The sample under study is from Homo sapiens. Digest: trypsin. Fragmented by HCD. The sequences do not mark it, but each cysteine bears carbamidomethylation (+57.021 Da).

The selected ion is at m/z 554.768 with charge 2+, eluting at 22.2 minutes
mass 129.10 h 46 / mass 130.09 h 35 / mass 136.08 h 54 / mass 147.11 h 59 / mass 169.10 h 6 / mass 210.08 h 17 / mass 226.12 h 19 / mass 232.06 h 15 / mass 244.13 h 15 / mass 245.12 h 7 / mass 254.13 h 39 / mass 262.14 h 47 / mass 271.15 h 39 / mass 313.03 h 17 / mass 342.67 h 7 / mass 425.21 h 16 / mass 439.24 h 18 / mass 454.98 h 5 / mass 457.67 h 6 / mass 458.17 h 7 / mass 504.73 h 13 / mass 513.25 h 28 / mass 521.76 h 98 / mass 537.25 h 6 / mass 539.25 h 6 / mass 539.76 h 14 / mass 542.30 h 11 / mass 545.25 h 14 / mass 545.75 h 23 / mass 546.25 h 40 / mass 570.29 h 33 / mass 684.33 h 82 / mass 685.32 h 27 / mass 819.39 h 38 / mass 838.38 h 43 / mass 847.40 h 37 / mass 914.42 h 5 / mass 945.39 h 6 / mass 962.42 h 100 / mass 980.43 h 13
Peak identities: 147.11 -> y1+ +K; 262.14 -> y2+ +D; 425.21 -> y3+ +Y; 539.25 -> y4+ +N; 838.38 -> y7+ +PAM; 271.15 -> b2+ +NR; 439.24 -> b4+ +PA; 570.29 -> b5+ +M; 684.33 -> b6+ +N; 342.67 -> b6++; 847.40 -> b7+ +Y; 962.42 -> b8+ +D; 129.10 -> y1-H2O+; 130.09 -> y1-NH3+; 244.13 -> y2-H2O+; 245.12 -> y2-NH3+; 254.13 -> b2-NH3+; 945.39 -> b8-NH3+; 819.39 -> a7+; 546.25 -> parent-NH3++; 169.10 -> int. PA; 136.08 -> imm(Y)
Hits: {"NRPAMNYDK": 0.99}
PTMs: none | Explained intensity: 70% | Bonds covered: 6 of 8 | Neutral mass: 1107.521 Da | Residues whose order the peaks leave open: N1-R2, P3-A4